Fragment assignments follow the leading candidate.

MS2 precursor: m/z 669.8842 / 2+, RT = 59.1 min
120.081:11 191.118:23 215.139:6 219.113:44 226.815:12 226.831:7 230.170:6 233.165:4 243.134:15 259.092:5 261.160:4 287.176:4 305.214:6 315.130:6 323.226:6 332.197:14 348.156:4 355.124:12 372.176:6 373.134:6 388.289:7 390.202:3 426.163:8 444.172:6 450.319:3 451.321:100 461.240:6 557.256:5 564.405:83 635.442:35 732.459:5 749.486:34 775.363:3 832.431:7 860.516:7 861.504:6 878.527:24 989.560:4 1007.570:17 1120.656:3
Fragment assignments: {"y1": 451.321, "y2": 564.405, "y3": 635.442, "y4": 749.486, "y5": 878.527, "y6": 1007.570, "y7": 1120.656, "b2": 219.113, "b3": 332.197, "b4": 461.240, "b7": 775.363, "y4-NH3": 732.459, "y5-H2O": 860.516, "y5-NH3": 861.504, "y6-H2O": 989.560, "a2": 191.118, "internal IE-CO": 215.139, "internal FI-CO": 233.165, "internal IE": 243.134, "internal EE": 259.092, "internal FI": 261.160, "internal ENA": 315.130, "internal EEN-H2O": 355.124, "internal IEE": 372.176, "internal EEN": 373.134, "internal FIE": 390.202, "internal EENA": 444.172, "imm(F)": 120.081, "intact tag": 305.214}
Interpretation: AFIEENALK(tmtpro) (confidence 99%)
Calculated monoisotopic mass: 1337.7516 Da
Error: +1.7 ppm
Cleavages seen: 7 of 8
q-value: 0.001

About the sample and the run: The digesting enzyme was trypsin. What were the spectra measured on? Orbitrap Fusion Lumos.